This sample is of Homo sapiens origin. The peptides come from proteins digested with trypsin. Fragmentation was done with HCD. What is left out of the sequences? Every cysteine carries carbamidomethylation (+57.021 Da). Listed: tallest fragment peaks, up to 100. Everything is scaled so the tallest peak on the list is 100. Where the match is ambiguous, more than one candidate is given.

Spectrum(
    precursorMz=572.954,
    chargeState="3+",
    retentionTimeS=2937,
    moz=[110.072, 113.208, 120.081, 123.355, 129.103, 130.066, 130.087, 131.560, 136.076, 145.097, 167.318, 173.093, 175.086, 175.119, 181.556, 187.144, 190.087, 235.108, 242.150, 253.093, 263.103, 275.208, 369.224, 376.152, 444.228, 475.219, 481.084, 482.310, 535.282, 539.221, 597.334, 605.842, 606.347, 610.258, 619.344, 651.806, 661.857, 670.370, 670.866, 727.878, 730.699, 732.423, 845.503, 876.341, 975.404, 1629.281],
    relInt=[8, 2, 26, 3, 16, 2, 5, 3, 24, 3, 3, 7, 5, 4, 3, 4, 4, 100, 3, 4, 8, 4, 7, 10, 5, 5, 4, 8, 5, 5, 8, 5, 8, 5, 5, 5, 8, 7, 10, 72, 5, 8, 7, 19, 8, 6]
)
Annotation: y2 +KK 275.208, y5 +QES 619.344, y6 +L 732.423, y7 +I 845.503, y10++ +LN[Deamidated]H 605.842, y11++ +E 670.370, y12++ +D 727.878, b2 +DF 263.103, y1-H2O 129.103, y1-NH3 130.087, y10-NH3++ 597.334, y11-NH3++ 661.857, a2 235.108, LQ internal 242.150, N[Deamidated]H internal 253.093, imm. H 110.072, imm. F 120.081, y11++ isotope 670.866
First choice: DFDELN[Deamidated]HILQESKK
Confidence: 0.99
Modifications: deamidation on N6
Formula: C75H117N19O27
Calculated mass: 1715.8366 Da
Intensity explained: 64%
Bond coverage: 7 of 13
Order not fixed by the main ion series: D1-F2, L5-H7, Q10-S12